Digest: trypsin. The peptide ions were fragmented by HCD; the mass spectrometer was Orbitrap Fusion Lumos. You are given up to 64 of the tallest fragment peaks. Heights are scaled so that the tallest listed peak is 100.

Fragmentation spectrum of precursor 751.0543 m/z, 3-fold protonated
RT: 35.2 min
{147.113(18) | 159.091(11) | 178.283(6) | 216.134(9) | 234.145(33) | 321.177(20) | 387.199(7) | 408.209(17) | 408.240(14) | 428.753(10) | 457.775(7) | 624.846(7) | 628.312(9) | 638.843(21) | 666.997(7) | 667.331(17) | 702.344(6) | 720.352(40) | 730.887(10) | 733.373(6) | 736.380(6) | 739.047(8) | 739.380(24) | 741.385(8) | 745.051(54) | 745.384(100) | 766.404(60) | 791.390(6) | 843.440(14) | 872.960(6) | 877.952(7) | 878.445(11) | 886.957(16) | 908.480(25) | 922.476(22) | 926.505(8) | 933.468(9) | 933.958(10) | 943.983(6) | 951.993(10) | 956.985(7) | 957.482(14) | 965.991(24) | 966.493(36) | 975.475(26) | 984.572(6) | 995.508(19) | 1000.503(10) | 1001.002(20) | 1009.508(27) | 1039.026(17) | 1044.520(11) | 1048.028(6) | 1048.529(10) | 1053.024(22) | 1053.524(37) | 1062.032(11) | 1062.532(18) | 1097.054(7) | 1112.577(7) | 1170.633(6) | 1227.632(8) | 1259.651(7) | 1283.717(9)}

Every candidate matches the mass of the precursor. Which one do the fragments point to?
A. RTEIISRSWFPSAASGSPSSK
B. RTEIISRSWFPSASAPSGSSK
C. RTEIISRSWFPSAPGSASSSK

Final answer: C, RTEIISRSWFPSAPGSASSSK. Compare the matched b and y ions: 15 for A, 15 for B and 19 for C.

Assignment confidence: secure, 99%
Fragment ions: 147.113 y1, 159.091 Imm-W, 216.134 y2-H2O, 234.145 y2, 321.177 y3, 387.199 b3, 408.209 y4, 428.753 b7 2+, 638.843 b10 2+, 702.344 y8-H2O, 720.352 y8, 730.887 b12 2+, 745.051 p-H2O 3+, 745.384 p-NH3 3+, 766.404 b13 2+, 791.390 y9, 843.440 b15 2+, 877.952 b16-H2O 2+, 878.445 b16-NH3 2+, 886.957 b16 2+, 922.476 b17 2+, 926.505 b8-NH3, 956.985 b18-H2O 2+, 957.482 b18-H2O 2+ M+1, 965.991 b18 2+, 966.493 b18 2+ M+1, 975.475 y11, 1000.503 b19-H2O 2+, 1001.002 b19-NH3 2+, 1009.508 b19 2+, 1039.026 y20-H2O 2+, 1044.520 b20-NH3 2+, 1048.028 y20 2+, 1048.529 y20 2+ M+1, 1053.024 b20 2+, 1053.524 b20 2+ M+1, 1112.577 b9-NH3, 1259.651 b10-NH3